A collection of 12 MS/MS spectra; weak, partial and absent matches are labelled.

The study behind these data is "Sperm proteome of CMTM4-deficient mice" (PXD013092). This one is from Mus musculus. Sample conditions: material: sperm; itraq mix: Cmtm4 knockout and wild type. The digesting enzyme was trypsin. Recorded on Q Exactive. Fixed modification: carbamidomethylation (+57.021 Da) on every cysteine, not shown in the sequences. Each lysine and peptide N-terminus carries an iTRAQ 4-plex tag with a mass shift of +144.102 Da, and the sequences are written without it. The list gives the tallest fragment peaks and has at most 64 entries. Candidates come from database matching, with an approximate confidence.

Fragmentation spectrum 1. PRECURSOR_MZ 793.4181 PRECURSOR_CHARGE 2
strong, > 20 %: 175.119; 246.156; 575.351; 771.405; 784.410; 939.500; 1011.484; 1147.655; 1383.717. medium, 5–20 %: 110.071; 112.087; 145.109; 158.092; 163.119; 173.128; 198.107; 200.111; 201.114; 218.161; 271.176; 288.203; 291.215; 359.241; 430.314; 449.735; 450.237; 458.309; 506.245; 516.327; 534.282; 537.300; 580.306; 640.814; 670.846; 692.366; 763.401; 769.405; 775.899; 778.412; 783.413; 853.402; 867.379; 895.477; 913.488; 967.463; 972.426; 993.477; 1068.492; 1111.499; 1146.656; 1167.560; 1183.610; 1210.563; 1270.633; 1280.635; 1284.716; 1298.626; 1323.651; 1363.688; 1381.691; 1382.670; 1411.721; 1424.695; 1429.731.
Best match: TLVSQSNDLSSLR, carrying a sodium ion in place of a proton (+21.982 Da) at an undetermined site (good)
Annotated peaks: 112.087 (R-NH3 immonium); 145.109 (whole tag); 158.092 (y1-NH3); 175.119 (y1); 218.161 (a1); 246.156 (b1); 271.176 (y2-NH3); 288.203 (y2); 359.241 (b2); 430.314 (a3); 458.309 (b3); 575.351 (y5); 670.846 (y12^2+); 784.410 (p-H2O^2+); 993.477 (b8-H2O); 1011.484 (b8); 1111.499 (y10-NH3); 1210.563 (y11-NH3); 1270.633 (a11); 1298.626 (b11); 1323.651 (y12-NH3); 1383.717 (a12); 1411.721 (b12)

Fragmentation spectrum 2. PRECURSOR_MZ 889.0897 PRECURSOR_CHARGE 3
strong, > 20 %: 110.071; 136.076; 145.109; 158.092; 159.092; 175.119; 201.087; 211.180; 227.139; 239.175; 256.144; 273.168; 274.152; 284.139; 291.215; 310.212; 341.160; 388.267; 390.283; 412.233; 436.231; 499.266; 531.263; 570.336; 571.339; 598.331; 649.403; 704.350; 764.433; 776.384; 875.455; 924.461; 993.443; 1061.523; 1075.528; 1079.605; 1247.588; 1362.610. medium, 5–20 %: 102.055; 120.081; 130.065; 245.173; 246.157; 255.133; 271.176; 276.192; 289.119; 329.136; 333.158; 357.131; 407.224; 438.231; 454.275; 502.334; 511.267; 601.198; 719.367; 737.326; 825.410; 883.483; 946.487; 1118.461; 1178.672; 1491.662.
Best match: QYPWGVAEVEN[Deamidated]GEHCDFTILR (good)
Annotated peaks: 102.055 (E immonium); 110.071 (H immonium); 120.081 (F immonium); 136.076 (Y immonium); 145.109 (whole tag); 158.092 (y1-NH3); 159.092 (W immonium); 175.119 (y1); 201.087 (AE internal); 245.173 (a1); 256.144 (PW-CO internal); 271.176 (y2-NH3); 273.168 (b1); 284.139 (PW internal); 341.160 (PWG internal); 436.231 (b2); 502.334 (y4); 511.267 (PWGVA internal); 531.263 (y8^2+); 649.403 (y5); 719.367 (b4); 737.326 (y12-H2O^2+); 764.433 (y6); 776.384 (b5); 875.455 (b6); 924.461 (y7); 946.487 (b7); 1061.523 (y8); 1075.528 (b8); 1247.588 (y10); 1362.610 (y11); 1491.662 (y12)

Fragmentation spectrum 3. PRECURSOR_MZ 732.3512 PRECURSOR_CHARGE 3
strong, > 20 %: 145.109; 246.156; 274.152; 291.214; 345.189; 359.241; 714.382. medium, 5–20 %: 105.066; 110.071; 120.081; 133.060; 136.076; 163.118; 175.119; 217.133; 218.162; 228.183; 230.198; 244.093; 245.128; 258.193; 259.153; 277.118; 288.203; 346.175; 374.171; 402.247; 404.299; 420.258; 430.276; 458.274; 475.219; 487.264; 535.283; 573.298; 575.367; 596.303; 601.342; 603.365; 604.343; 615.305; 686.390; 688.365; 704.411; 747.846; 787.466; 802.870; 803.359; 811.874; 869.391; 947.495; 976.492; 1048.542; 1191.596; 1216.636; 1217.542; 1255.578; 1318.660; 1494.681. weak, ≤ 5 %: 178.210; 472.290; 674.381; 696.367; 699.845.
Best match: EAIN[Deamidated]QGMDEELERDEK (firm)
Annotated peaks: 145.109 (whole tag); 246.156 (a1); 274.152 (b1); 291.214 (y1); 345.189 (b2); 402.247 (y2-H2O); 420.258 (y2); 430.276 (a3); 458.274 (b3); 535.283 (y3); 573.298 (b4); 596.303 (y8^2+); 747.846 (y11^2+); 802.870 (y12-H2O^2+); 803.359 (y12-NH3^2+); 811.874 (y12^2+); 869.391 (y13^2+); 1191.596 (y8); 1494.681 (y11)

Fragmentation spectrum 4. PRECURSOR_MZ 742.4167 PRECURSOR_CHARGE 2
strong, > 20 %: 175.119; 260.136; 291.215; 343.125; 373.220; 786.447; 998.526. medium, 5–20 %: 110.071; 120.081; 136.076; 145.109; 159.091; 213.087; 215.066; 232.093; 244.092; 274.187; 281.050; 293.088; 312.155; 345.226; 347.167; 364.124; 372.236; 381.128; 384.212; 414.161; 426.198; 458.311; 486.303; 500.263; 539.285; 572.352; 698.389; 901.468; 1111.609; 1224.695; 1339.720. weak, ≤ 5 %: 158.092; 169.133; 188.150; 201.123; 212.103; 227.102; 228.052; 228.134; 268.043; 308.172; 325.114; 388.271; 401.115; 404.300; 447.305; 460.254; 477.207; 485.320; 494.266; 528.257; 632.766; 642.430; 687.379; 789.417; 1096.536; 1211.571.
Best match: DLLPDVNIIGN[Deamidated]R (firm)
Annotated peaks: 145.109 (whole tag); 158.092 (y1-NH3); 175.119 (y1); 213.087 (PD internal); 228.134 (NI internal); 260.136 (b1); 312.155 (PDV internal); 345.226 (a2); 347.167 (y3); 373.220 (b2); 426.198 (PDVN internal); 458.311 (a3); 460.254 (y4); 486.303 (b3); 539.285 (PDVNI internal); 687.379 (y6); 698.389 (b5); 786.447 (y7); 901.468 (y8); 998.526 (y9); 1111.609 (y10); 1224.695 (y11)

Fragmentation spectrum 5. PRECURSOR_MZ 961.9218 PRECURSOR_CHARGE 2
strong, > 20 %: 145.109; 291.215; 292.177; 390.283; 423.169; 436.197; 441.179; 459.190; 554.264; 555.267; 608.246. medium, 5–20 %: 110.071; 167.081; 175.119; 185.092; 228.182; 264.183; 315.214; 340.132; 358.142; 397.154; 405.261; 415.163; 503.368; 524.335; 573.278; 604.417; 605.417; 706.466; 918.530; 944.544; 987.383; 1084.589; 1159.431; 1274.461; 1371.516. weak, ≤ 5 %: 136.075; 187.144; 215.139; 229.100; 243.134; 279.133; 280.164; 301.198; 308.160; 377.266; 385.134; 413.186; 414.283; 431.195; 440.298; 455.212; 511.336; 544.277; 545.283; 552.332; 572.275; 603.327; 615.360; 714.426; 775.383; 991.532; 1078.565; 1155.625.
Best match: FIFPN[Deamidated]GDTYDGDCTR (firm)
Annotated peaks: 136.075 (Y immonium); 145.109 (whole tag); 175.119 (y1); 264.183 (a1); 292.177 (b1); 377.266 (a2); 385.134 (PN[Deamidated]GD internal); 405.261 (b2); 436.197 (y3); 524.335 (a3); 552.332 (b3); 608.246 (y5); 987.383 (y8); 1159.431 (y10); 1274.461 (y11); 1371.516 (y12)

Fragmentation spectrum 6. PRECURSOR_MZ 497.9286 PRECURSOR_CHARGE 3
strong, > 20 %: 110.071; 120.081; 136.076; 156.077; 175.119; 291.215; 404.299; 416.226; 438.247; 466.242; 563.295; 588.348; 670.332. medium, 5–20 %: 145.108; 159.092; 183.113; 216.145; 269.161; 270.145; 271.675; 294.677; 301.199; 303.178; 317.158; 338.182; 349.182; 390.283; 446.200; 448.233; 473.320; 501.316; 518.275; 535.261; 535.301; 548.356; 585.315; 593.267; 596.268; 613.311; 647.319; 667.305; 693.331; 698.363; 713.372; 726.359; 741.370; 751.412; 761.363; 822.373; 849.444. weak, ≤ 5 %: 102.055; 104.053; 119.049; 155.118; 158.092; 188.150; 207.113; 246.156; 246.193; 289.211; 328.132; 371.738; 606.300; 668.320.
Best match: ASYFGAYDT[Dehydrated]VK (fair); or ASYFGAYD[Dehydrated]TVK (speculative)
The doubt is over which residue is modified.
Annotated peaks for the leading candidate: 120.081 (F immonium); 136.076 (Y immonium); 145.108 (whole tag); 155.118 (T[Dehydrated]V-CO internal); 183.113 (T[Dehydrated]V internal); 188.150 (a1); 216.145 (b1); 291.215 (y1); 294.677 (y4^2+); 303.178 (b2); 390.283 (y2); 438.247 (a3); 448.233 (b3-H2O); 466.242 (b3); 473.320 (y3); 585.315 (a4); 588.348 (y4); 613.311 (b4); 670.332 (b5); 713.372 (a6); 741.370 (b6); 751.412 (y5)

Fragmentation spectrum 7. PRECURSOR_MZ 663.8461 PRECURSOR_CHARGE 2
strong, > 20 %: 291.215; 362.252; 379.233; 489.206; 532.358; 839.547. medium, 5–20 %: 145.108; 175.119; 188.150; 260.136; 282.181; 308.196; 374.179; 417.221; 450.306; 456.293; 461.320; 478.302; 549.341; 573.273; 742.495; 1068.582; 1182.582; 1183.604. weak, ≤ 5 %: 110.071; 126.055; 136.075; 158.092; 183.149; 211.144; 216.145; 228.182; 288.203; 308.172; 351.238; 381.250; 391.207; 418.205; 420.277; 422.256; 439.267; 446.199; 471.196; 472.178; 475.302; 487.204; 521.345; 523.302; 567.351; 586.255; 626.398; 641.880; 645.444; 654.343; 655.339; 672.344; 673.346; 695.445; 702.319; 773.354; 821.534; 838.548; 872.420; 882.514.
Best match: AQNDVMTMK with an M+1 precursor (good)
Annotated peaks: 145.108 (whole tag); 188.150 (a1); 216.145 (b1); 291.215 (y1); 422.256 (y2); 523.302 (y3); 573.273 (b4); 654.343 (y4); 672.344 (b5); 673.346 (b5 M+1)

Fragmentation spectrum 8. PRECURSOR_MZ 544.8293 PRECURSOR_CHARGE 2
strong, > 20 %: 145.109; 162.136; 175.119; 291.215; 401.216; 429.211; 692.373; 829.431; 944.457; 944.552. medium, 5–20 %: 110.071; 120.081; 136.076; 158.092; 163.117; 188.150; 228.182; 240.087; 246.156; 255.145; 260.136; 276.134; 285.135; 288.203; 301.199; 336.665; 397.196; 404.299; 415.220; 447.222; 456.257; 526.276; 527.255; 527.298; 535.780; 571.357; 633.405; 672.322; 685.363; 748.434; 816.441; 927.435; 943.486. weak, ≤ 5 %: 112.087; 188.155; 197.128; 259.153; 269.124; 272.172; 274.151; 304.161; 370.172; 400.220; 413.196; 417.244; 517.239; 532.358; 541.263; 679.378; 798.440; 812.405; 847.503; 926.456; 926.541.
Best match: PVDTQLK (good)
Annotated peaks: 145.109 (whole tag); 291.215 (y1); 404.299 (y2); 456.257 (b3); 532.358 (y3); 633.405 (y4); 685.363 (b5); 748.434 (y5); 847.503 (y6)

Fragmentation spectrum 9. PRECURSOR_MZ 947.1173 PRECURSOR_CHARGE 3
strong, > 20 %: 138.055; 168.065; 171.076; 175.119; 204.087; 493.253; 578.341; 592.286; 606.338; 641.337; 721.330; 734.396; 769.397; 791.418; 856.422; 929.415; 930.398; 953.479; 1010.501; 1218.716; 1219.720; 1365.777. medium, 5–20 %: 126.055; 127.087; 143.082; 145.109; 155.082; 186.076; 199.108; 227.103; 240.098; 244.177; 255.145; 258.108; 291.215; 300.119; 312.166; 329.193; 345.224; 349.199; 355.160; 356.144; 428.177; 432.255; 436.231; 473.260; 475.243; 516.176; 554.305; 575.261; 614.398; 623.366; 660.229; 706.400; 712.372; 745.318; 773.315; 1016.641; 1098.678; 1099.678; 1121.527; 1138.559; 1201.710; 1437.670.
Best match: GFSGLQGPP[Oxidation]GSP[Oxidation]GSP[Oxidation]GEQGPSGASGPAGPR (tentative)
Annotated peaks: 145.109 (whole tag); 175.119 (y1); 240.098 (P[Oxidation]GS-H2O internal); 255.145 (y2-NH3); 258.108 (P[Oxidation]GS internal); 300.119 (P[Oxidation]GE internal); 312.166 (y3-NH3); 329.193 (y3); 349.199 (b2); 355.160 (PP[Oxidation]GS internal); 428.177 (P[Oxidation]GEQ internal); 436.231 (b3); 475.243 (b4-H2O); 493.253 (b4); 554.305 (y6); 578.341 (a5); 606.338 (b5); 641.337 (y7); 706.400 (a6); 712.372 (y8); 734.396 (b6); 769.397 (y9); 791.418 (b7); 856.422 (y10); 953.479 (y11); 1010.501 (y12); 1121.527 (y13-NH3); 1138.559 (y13); 1437.670 (y16)

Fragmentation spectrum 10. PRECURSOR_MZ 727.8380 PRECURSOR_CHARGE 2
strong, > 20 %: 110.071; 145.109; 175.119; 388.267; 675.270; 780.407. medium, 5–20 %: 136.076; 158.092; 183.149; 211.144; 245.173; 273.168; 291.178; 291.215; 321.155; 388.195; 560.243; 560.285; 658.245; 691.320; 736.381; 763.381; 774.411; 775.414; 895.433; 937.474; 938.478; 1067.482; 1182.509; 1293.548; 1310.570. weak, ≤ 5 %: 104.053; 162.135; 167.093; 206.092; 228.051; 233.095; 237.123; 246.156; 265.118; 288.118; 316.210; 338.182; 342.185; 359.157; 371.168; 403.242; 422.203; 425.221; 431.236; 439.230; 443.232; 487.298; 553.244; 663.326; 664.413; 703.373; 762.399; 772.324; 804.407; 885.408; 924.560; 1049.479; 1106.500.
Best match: QN[Deamidated]GDDPLMTYR (firm)
Annotated peaks: 104.053 (M immonium); 136.076 (Y immonium); 145.109 (whole tag); 158.092 (y1-NH3); 175.119 (y1); 183.149 (PL-CO internal); 211.144 (PL internal); 233.095 (MT internal); 237.123 (TY-CO internal); 245.173 (a1); 265.118 (TY internal); 273.168 (b1); 321.155 (y2-NH3); 338.182 (y2); 342.185 (y5^2+); 371.168 (b2-NH3); 388.195 (b2); 422.203 (y3-NH3); 439.230 (y3); 443.232 (PLMT internal); 553.244 (y4-NH3); 560.243 (b4); 658.245 (b5-NH3); 675.270 (b5); 762.399 (y6-H2O); 763.381 (y6-NH3); 772.324 (b6); 780.407 (y6); 885.408 (b7); 895.433 (y7); 1049.479 (y9-H2O); 1067.482 (y9); 1182.509 (y10)

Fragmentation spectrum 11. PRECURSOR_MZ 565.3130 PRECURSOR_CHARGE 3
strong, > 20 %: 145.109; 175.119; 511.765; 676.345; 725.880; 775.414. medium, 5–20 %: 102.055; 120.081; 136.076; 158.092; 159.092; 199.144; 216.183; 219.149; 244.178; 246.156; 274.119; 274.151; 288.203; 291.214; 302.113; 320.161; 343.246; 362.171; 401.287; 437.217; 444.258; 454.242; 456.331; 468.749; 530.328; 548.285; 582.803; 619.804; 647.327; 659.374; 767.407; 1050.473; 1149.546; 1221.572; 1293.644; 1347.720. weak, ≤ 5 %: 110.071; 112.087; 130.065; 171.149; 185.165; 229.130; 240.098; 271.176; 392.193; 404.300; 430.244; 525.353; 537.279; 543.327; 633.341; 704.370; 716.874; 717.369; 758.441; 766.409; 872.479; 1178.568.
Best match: VVISEQNVEELLR with a sodium ion in place of a proton (+21.982 Da) (unlocalised) (good)
Annotated peaks: 102.055 (E immonium); 112.087 (R-NH3 immonium); 145.109 (whole tag); 158.092 (y1-NH3); 175.119 (y1); 216.183 (a1); 244.178 (b1); 271.176 (y2-NH3); 288.203 (y2); 343.246 (b2); 401.287 (y3); 456.331 (b3); 525.353 (b4-H2O); 530.328 (y4); 619.804 (y10^2+); 659.374 (y5); 676.345 (y11^2+); 716.874 (y12-H2O^2+); 717.369 (y12-NH3^2+); 725.880 (y12^2+); 758.441 (y6); 872.479 (y7); 1221.572 (y10-NH3); 1293.644 (b10)

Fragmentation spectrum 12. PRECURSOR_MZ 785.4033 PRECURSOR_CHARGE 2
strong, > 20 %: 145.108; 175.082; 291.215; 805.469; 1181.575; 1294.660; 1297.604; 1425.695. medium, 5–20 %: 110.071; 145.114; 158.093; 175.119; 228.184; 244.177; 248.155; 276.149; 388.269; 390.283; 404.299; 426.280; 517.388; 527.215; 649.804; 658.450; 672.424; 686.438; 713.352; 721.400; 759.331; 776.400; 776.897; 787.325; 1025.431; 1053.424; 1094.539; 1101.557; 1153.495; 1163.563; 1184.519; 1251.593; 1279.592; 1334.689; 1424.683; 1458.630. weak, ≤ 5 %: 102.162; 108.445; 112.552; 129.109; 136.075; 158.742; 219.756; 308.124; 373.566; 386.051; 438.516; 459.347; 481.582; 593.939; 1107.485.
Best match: MLSCEHELLK + a sodium ion in place of a proton (+21.982 Da) (site open) (good)
Annotated peaks: 110.071 (H immonium); 145.108 (whole tag); 248.155 (a1); 276.149 (b1); 291.215 (y1); 404.299 (y2); 517.388 (y3); 527.215 (b7^2+); 776.400 (p-H2O^2+); 776.897 (p-NH3^2+); 805.469 (y5); 1025.431 (a7); 1053.424 (b7); 1094.539 (y7); 1163.563 (y8-H2O); 1181.575 (y8); 1251.593 (a9); 1279.592 (b9); 1294.660 (y9)